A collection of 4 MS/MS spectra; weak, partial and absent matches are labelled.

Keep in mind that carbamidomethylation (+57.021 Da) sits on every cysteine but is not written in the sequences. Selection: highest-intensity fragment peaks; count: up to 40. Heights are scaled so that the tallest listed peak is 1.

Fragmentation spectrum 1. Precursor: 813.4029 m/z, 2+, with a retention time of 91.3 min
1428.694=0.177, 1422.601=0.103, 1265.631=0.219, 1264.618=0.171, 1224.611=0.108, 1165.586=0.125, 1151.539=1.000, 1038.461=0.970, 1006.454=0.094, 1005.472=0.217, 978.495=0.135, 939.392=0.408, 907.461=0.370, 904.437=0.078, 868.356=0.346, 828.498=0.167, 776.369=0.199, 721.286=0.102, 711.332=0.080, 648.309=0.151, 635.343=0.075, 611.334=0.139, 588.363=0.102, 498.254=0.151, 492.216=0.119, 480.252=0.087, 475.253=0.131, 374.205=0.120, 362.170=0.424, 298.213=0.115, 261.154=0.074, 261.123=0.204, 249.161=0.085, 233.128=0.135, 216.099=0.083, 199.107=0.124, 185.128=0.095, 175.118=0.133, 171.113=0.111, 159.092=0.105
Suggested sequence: TPYIIVAFQECER [0.99]
Chemical formula: C73H112N18O22S
Monoisotopic mass: 1624.7919 Da
Precursor error: -0.4 ppm
Share of listed intensity explained: 59%
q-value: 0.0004
Observed mass: 1624.791 Da
Fragment annotation:
mz,ion
171.113,a(2)
175.118,y(1)
199.107,b(2)
233.128,internal-PY-CO
261.123,internal-PY
362.170,b(3)
374.205,internal-PYI
475.253,b(4)
721.286,y(5)
868.356,y(6)
939.392,y(7)
1038.461,y(8)
1151.539,y(9)
1264.618,y(10)
1265.631,y(10) iso1

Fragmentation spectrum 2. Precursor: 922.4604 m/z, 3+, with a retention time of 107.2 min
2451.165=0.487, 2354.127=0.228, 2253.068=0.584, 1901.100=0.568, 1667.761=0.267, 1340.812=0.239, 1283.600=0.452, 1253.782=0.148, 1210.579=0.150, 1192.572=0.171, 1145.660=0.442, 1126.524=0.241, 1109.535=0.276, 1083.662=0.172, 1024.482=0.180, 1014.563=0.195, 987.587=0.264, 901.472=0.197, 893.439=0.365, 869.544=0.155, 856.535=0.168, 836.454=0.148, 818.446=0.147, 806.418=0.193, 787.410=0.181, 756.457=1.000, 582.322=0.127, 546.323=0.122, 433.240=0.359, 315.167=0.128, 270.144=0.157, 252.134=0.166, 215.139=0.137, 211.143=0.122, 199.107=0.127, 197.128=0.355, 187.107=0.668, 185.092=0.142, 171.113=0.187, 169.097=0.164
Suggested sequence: LSNPTYGDLNHLVSLTM(ox)SGVTTCLR [0.50] or LSNPTYGDLNH(ox)LVSLTMSGVTTCLR [0.05] or anything else [0.45]
Localization is not certain.
Observed mass: 2764.359 Da
Fragment annotation, assuming the first:
mz,ion
315.167,b(3)
806.418,y(7)
893.439,y(8)
2253.068,y(20)
2354.127,y(21)
2451.165,y(22)

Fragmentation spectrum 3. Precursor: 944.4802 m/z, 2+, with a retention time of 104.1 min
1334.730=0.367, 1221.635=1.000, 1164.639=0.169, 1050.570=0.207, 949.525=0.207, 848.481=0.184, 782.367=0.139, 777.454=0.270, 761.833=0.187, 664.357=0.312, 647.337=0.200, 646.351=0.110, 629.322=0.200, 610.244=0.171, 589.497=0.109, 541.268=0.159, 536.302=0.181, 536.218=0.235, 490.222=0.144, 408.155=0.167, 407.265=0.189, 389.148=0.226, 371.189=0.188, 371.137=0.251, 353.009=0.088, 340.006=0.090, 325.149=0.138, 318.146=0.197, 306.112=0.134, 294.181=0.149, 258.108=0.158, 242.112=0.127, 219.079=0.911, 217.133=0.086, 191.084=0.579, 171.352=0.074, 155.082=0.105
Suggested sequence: MSSTFIGNTTAIQELFK [0.55] or M(ox)ASTFIGNTTAIQELFK [0.45]
More than one sequence is compatible with the scan.
Observed mass: 1886.946 Da
Fragment annotation, assuming the first:
mz,ion
191.084,a(2)
219.079,b(2)
258.108,internal-QE
294.181,y(2)
306.112,b(3)
371.189,internal-IQE
389.148,b(4)-H2O
407.265,y(3)
536.218,b(5)-H2O
536.302,y(4)
646.351,y(5)-H2O
647.337,y(5)-NH3
664.357,y(5)
777.454,y(6)
848.481,y(7)
949.525,y(8)
1050.570,y(9)
1164.639,y(10)
1221.635,y(11)
1334.730,y(12)

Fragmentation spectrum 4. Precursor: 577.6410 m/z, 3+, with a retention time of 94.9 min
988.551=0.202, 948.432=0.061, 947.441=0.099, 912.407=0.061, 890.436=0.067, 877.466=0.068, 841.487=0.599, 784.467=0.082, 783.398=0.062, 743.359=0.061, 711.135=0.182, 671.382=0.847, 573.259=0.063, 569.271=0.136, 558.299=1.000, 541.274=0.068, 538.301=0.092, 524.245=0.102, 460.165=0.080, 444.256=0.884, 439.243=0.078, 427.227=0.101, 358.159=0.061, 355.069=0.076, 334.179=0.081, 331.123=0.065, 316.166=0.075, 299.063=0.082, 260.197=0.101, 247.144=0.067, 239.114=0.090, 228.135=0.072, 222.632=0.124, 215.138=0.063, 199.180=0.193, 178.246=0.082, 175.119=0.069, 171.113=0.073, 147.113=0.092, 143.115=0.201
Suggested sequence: AVTNDELFGIINPATR [0.99]
Chemical formula: C76H123N21O25
Monoisotopic mass: 1729.8999 Da
Precursor error: +0.7 ppm
Share of listed intensity explained: 67%
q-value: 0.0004
Protein match: Uncharacterized protein (g.22145, A0A1B6GCI3)
Observed mass: 1729.901 Da
Fragment annotation:
mz,ion
171.113,b(2)
175.119,y(1)
222.632,y(4) 2+
228.135,internal-IN
331.123,internal-TND
358.159,internal-DEL
427.227,y(4)-NH3
444.256,y(4)
460.165,internal-TNDE
541.274,y(5)-NH3
558.299,y(5)
671.382,y(6)
743.359,b(7)
784.467,y(7)
841.487,y(8)
947.441,b(9)
988.551,y(9)

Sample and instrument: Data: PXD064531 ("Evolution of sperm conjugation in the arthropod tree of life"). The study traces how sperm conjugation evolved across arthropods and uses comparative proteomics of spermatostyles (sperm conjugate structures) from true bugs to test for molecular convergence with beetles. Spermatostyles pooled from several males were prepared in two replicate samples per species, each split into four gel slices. Protein digestion was performed with trypsin. MS/MS acquired on Orbitrap Fusion Lumos.